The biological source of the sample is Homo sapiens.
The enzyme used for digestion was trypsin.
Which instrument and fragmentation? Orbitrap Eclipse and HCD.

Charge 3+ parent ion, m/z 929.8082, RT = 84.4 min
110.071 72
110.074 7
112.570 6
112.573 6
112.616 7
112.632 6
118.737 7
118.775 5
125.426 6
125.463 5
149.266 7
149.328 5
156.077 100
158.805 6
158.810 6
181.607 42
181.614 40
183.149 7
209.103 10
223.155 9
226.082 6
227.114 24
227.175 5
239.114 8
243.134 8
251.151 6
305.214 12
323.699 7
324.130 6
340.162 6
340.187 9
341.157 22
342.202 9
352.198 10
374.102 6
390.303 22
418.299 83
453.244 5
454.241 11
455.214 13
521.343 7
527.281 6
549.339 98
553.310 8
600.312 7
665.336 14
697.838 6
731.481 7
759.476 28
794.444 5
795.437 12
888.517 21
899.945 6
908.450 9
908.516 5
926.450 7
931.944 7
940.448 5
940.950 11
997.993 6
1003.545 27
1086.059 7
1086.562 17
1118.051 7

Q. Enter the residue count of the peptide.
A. Residues: 21.

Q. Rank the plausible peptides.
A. (+304.21)-IMPLEDM(+15.99)NEFTTHILEVINAH
Probability correct: 99%

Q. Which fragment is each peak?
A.
H immonium	110.071
y1	156.077
y2-H2O	209.103
internal-HI-CO	223.155
y2	227.114
internal-IL	227.175
internal-TH	239.114
internal-LE	243.134
internal-HI	251.151
intact tag	305.214
y3-NH3	324.130
internal-TTH	340.162
internal-PLE	340.187
y3	341.157
internal-LEV	342.202
internal-THI	352.198
a1	390.303
b1	418.299
internal-TTHI	453.244
y4	454.241
internal-PLED	455.214
a2	521.343
b2	549.339
y5	553.310
a4	731.481
b4	759.476
y7	795.437
b5	888.517
y8	908.516
b13 2+	940.448
b13 2+ 13C	940.950
b6	1003.545
b16 2+	1118.051

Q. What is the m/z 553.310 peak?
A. Ion: y5. m/z: 553.310. Corresponds to the last 5 residues (VINAH), charge 1+.

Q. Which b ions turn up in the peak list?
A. b1, b2, b4, b5, b6, b13 and b16.

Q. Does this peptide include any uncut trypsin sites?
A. The peptide contains none.

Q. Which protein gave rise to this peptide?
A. Replication protein A 32 kDa subunit (RPA2, P15927), residues 146 to 166.